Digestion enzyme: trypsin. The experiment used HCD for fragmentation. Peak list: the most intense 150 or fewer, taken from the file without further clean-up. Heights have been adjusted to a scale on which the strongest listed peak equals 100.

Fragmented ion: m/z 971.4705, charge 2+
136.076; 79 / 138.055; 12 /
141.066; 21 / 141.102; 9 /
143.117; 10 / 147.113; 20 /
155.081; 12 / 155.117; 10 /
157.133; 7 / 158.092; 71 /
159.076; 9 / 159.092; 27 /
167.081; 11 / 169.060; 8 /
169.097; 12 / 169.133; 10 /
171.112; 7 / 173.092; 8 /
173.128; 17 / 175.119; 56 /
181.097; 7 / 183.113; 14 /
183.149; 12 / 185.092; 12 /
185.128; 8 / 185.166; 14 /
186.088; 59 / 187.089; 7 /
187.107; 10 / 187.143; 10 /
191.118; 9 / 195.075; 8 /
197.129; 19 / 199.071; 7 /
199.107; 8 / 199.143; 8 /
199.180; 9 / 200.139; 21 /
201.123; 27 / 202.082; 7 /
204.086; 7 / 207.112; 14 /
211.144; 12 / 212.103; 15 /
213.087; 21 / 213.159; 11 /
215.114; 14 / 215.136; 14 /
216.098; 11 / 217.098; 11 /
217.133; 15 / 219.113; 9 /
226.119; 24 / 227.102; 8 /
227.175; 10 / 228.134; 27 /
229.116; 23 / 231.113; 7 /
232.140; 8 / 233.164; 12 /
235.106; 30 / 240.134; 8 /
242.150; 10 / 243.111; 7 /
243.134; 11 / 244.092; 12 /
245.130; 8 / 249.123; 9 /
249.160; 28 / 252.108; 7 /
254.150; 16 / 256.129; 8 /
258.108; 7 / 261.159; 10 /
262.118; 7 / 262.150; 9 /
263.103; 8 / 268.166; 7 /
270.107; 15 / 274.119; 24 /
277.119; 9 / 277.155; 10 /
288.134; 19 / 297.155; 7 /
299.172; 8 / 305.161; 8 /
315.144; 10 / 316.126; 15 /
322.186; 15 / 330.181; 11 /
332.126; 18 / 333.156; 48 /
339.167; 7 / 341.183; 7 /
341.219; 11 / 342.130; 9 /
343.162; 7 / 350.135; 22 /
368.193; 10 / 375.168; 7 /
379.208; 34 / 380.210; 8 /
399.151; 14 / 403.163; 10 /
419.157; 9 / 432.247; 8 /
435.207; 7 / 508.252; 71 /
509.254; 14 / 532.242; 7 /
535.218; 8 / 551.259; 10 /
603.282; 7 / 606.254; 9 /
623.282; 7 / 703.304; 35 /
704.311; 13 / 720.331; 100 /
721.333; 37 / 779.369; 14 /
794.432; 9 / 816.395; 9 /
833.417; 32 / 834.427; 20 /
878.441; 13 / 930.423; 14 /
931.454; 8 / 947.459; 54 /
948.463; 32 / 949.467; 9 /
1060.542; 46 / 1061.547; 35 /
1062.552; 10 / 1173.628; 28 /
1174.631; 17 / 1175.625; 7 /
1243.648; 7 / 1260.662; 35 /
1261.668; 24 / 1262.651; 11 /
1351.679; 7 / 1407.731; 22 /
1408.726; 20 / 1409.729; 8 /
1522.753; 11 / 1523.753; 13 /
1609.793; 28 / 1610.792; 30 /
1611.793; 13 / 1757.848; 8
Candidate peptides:
1) NAFSDFSLLNLPDE[Carbamidomethyl]FR | 0.70
2) other | 0.30
Marked peaks:
  158.092 a2
  169.060 b2-NH3
  173.128 int. SL-CO
  175.119 y1
  183.113 int. SL-H2O
  183.149 int. LP-CO
  185.092 int. PD-CO
  186.088 b2
  187.089 b2 13C
  191.118 int. AF-CO
  199.180 int. LL-CO
  200.139 int. LN-CO
  201.123 int. SL
  207.112 int. FS-CO
  211.144 int. LP
  213.087 int. PD
  217.098 int. FS-H2O
  219.113 int. AF
  227.175 int. LL
  228.134 int. LN
  235.106 int. FS
  263.103 int. DF
  305.161 a3
  315.144 b3-H2O
  316.126 b3-NH3
  322.186 y2
  332.126 int. FSD-H2O
  333.156 b3
  341.219 int. LLN
  350.135 int. FSD
  399.151 int. PDE[Carbamidomethyl]
  403.163 b4-NH3
  508.252 y3
  509.254 y3 13C
  535.218 b5
  606.254 y4-NH3
  623.282 y4
  703.304 y5-NH3
  704.311 y5-NH3 13C
  720.331 y5
  721.333 y5 13C
  816.395 y6-NH3
  833.417 y6
  834.427 y6 13C
  947.459 y7
  948.463 y7 13C
  949.467 y7 13C2
  1060.542 y8
  1061.547 y8 13C
  1062.552 y8 13C2
  1173.628 y9
  1174.631 y9 13C
  1175.625 y9 13C2
  1260.662 y10
  1261.668 y10 13C
  1407.731 y11
  1408.726 y11 13C
  1409.729 y11 13C2
  1522.753 y12
  1523.753 y12 13C
  1609.793 y13
  1610.792 y13 13C
  1611.793 y13 13C2